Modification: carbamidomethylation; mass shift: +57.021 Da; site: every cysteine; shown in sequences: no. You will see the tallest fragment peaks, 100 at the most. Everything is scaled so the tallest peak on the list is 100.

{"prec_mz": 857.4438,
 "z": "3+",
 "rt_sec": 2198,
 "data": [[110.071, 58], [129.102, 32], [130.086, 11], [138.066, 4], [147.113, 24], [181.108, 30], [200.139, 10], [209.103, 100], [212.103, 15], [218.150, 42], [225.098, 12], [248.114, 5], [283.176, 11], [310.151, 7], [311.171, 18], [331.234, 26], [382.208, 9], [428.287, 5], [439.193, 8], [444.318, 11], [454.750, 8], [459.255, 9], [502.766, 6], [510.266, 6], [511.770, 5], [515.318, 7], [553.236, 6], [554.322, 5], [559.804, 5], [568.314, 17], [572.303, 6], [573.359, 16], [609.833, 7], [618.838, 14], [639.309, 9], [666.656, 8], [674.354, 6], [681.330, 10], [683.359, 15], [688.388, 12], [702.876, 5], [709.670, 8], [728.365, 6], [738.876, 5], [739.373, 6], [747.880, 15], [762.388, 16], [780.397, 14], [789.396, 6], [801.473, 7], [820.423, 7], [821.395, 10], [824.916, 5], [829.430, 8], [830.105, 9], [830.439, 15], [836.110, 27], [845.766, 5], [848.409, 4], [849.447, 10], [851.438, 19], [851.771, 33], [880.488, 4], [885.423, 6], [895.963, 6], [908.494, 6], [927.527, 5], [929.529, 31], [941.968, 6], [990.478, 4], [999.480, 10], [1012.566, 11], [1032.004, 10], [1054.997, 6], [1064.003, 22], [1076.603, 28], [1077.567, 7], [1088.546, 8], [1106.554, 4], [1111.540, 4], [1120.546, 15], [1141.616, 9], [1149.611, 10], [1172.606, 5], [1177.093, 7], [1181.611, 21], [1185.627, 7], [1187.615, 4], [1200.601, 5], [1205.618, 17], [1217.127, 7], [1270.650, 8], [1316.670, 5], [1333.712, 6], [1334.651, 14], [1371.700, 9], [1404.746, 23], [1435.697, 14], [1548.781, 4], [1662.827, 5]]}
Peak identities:
| m/z | ion |
|---|---|
| 110.071 | immonium H |
| 129.102 | y1-18 |
| 130.086 | y1-17 |
| 147.113 | y1 |
| 181.108 | a2 |
| 200.139 | y2-18 |
| 209.103 | b2 |
| 218.150 | y2 |
| 310.151 | b3 |
| 331.234 | y3 |
| 439.193 | b4 |
| 444.318 | y4 |
| 454.750 | b8^2 |
| 502.766 | b9-18^2 |
| 511.770 | b9^2 |
| 553.236 | b5 |
| 559.804 | b10-17^2 |
| 568.314 | b10^2 |
| 573.359 | y5 |
| 609.833 | b11-18^2 |
| 618.838 | b11^2 |
| 674.354 | b12-18^2 |
| 681.330 | b6 |
| 683.359 | b12^2 |
| 688.388 | y6 |
| 738.876 | b13-18^2 |
| 739.373 | b13-17^2 |
| 747.880 | b13^2 |
| 762.388 | b7-18 |
| 780.397 | b7 |
| 801.473 | y7 |
| 821.395 | b14^2 |
| 836.110 | parent-64^3 |
| 848.409 | b15-17^2 |
| 851.438 | parent-18^3 |
| 851.771 | parent-17^3 |
| 885.423 | b16^2 |
| 895.963 | y16^2 |
| 908.494 | b8 |
| 929.529 | y9 |
| 941.968 | b17^2 |
| 990.478 | b18-18^2 |
| 999.480 | b18^2 |
| 1012.566 | y10-64 |
| 1054.997 | b19-18^2 |
| 1064.003 | b19^2 |
| 1111.540 | b20-18^2 |
| 1120.546 | b20^2 |
| 1141.616 | y11-64 |
| 1149.611 | y21-64^2 |
| 1172.606 | y21-18^2 |
| 1177.093 | b21^2 |
| 1181.611 | y21^2 |
| 1205.618 | y11 |
| 1217.127 | y22^2 |
| 1270.650 | y12-64 |
| 1334.651 | y12 |
| 1371.700 | y13-64 |
| 1435.697 | y13 |
| 1548.781 | y14 |
| 1662.827 | y15 |
Interpretation: HATENKVKNLTEEM(ox)AGLDEIIAK (confidence 99%)
PTMs: oxidation on M14
Calculated mass: 2569.3058 Da
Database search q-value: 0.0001
Order not fixed by the main ion series: A15-G16

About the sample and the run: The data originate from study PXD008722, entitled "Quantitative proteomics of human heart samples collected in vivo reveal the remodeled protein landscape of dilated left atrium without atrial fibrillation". Sample from Homo sapiens. Proteins were digested with trypsin. The spectra come from Q Exactive, and fragmentation was by HCD.